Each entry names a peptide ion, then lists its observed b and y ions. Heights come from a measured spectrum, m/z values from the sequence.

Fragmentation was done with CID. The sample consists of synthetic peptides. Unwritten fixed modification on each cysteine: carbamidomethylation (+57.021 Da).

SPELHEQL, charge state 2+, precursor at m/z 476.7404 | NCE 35
```
(865.441,10) y7
(821.379,350) b7
(768.389,270) y6
(693.320,140) b6
(639.346,160) y5
(564.278,110) b5
(526.262,120) y4
(433.224,610) y7++
(427.219,90) b4
(411.193,1000) b7++
(389.203,150) y3
(384.698,60) y6++
(347.164,30) b6++
(314.135,110) b3
(260.160,70) y2
(185.092,140) b2
```

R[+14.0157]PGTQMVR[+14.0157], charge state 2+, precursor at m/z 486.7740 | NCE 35
```
(802.424,570) y7
(784.413,1000) b7
(705.371,340) y6
(685.345,360) b6
(648.350,40) y5
(554.305,140) b5
(547.302,50) y4
(426.246,20) b4
(419.243,40) y3
(401.716,550) y7++
(392.710,200) b7++
(353.189,10) y6++
(343.176,120) b6++
(325.198,20) b3
(288.203,30) y2
(268.177,220) b2
(213.627,10) b4++
(189.135,640) y1
```

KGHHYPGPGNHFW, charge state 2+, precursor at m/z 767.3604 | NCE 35
```
(1211.538,170) y10
(1182.555,70) b11
(1074.479,210) y9
(1045.496,110) b10
(931.453,20) b9
(911.416,1000) y8
(814.363,90) y7
(777.379,50) b7
(757.342,100) y6
(720.358,30) b6
(703.313,300) y12++
(674.802,260) y11++
(665.315,800) b12++
(660.289,10) y5
(623.305,610) b5
(606.273,80) y10++
(603.267,30) y4
(591.781,360) b11++
(523.252,20) b10++
(489.224,60) y3
(460.242,130) b4
(456.212,10) y8++
(352.166,40) y2
(323.183,50) b3
```

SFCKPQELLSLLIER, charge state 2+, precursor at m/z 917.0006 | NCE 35
```
(1658.882,20) b14
(1529.840,20) b13
(1438.863,40) y12
(1416.755,30) b12
(1310.768,1000) y11
(1303.672,30) b11
(1213.715,30) y10
(1190.587,20) b10
(1103.555,40) b9
(1085.656,50) y9
(990.471,30) b8
(956.614,80) y8
(877.387,40) b7
(873.485,40) y14++
(843.530,80) y7
(799.950,120) y13++
(748.345,10) b6
(730.446,90) y6
(719.935,110) y12++
(655.888,20) y11++
(643.414,40) y5
(530.330,50) y4
(417.246,20) y3
(395.138,60) b3
```

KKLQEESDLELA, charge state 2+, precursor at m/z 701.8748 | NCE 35
```
(1274.647,20) y11
(1200.611,190) b10
(1146.552,10) y10
(1071.568,120) b9
(958.484,130) b8
(905.410,10) y8
(843.457,40) b7
(756.425,90) b6
(657.351,1000) b11++
(627.382,60) b5
(600.809,680) b10++
(536.288,50) b9++
(498.340,40) b4
(479.746,20) b8++
(445.266,40) y4
(370.281,30) b3
(332.182,10) y3
(203.139,20) y2
```

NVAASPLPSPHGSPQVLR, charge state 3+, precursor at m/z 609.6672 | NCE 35
```
(807.442,1000) y16++
(771.923,230) y15++
(736.404,230) y14++
(692.888,170) y13++
(587.820,20) y11++
(443.225,40) b5
(356.193,30) b4
(285.156,50) b3
(214.119,70) b2
```

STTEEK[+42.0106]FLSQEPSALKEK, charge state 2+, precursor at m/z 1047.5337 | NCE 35
```
(1947.955,30) b17
(1818.912,20) b16
(1804.933,10) y15
(1690.817,80) b15
(1675.890,30) y14
(1577.733,30) b14
(1546.848,160) y13
(1419.664,10) b12
(1376.742,570) y12
(1322.611,250) b11
(1229.674,520) y11
(1193.568,70) b10
(1116.589,1000) y10
(1065.510,50) b9
(1029.557,690) y9
(1004.018,80) y17++
(978.478,140) b8
(974.481,40) b17++
(953.494,180) y16++
(902.970,100) y15++
(901.499,360) y8
(865.394,110) b7
(845.912,30) b15++
(838.449,80) y14++
(773.927,260) y13++
(772.456,940) y7
(753.852,10) b13++
(718.325,60) b6
(688.875,20) y12++
(675.404,50) y6
(615.340,10) y11++
(588.372,60) y5
(558.798,20) y10++
(548.220,30) b5
(533.259,10) b9++
(517.334,80) y4
(419.177,20) b4
(404.250,80) y3
```

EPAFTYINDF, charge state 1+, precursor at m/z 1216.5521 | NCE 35
```
(1087.510,24) y9
(1051.473,1000) b9
(990.457,98) y8
(936.446,134) b8
(919.420,305) y7
(822.403,390) b7
(772.351,122) y6
(709.319,122) b6
(671.304,134) y5
(546.256,49) b5
(508.240,73) y4
(395.156,12) y3
```

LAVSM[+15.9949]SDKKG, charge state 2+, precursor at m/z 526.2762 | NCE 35
```
(867.424,103) y8
(848.418,86) b8
(768.356,155) y7
(720.323,138) b7
(681.324,172) y6
(518.264,69) b5
(488.760,1000) b9++
(469.734,224) y9++
(447.256,103) y4
(434.216,293) y8++
(384.681,69) y7++
(371.229,34) b4
(341.165,17) y6++
(332.229,172) y3
(284.197,34) b3
(204.134,69) y2
(185.128,69) b2
```

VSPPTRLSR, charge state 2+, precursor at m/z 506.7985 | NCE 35
```
(838.478,70) b8
(826.489,40) y7
(751.446,10) b7
(729.437,50) y6
(638.362,10) b6
(457.264,200) y8++
(413.748,1000) y7++
(375.235,30) y3
(365.222,20) y6++
(187.108,10) b2
(175.119,50) y1
```

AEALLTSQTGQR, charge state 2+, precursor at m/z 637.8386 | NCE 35
```
(1100.558,110) b11
(1074.590,50) y10
(1003.553,80) y9
(972.500,60) b10
(915.478,290) b9
(890.469,510) y8
(814.430,220) b8
(777.385,1000) y7
(686.372,110) b7
(676.337,560) y6
(602.320,140) y11++
(599.340,300) b6
(589.305,260) y5
(537.799,120) y10++
(502.280,60) y9++
(498.292,410) b5
(461.247,470) y4
(445.738,30) y8++
(385.208,250) b4
(360.199,260) y3
(303.178,70) y2
(272.124,200) b3
(201.087,80) b2
```

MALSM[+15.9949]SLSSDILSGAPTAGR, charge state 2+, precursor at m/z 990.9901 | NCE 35
```
(1806.861,20) b19
(1749.840,60) b18
(1678.803,30) b17
(1665.811,30) y17
(1578.779,60) y16
(1480.702,540) b15
(1431.744,150) y15
(1409.665,50) b14
(1352.644,170) b13
(1344.712,90) y14
(1265.612,220) b12
(1231.628,450) y13
(1152.527,160) b11
(1144.596,210) y12
(1057.564,170) y11
(1039.443,80) b10
(942.537,160) y10
(925.470,30) y19++
(924.417,30) b9
(889.951,50) y18++
(837.384,60) b8
(833.409,80) y17++
(829.453,370) y9
(750.352,50) b7
(716.369,650) y8
(672.859,20) y14++
(637.268,40) b6
(629.337,410) y7
(616.318,20) y13++
(572.315,100) y6
(550.236,30) b5
(529.285,10) y11++
(501.278,1000) y5
(471.772,50) y10++
(316.169,20) b3
(303.178,20) y3
```

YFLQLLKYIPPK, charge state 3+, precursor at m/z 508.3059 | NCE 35
```
(1069.608,20) b8
(906.545,10) b7
(778.450,40) b6
(745.461,20) y6
(680.424,170) y11++
(665.366,20) b5
(617.366,70) y5
(606.889,1000) y10++
(591.850,50) b9++
(550.347,50) y9++
(535.308,20) b8++
(486.318,160) y8++
(454.302,20) y4
(453.776,30) b7++
(429.776,160) y7++
(424.223,40) b3
(373.234,100) y6++
(341.218,150) y3
(311.139,140) b2
(244.166,40) y2
```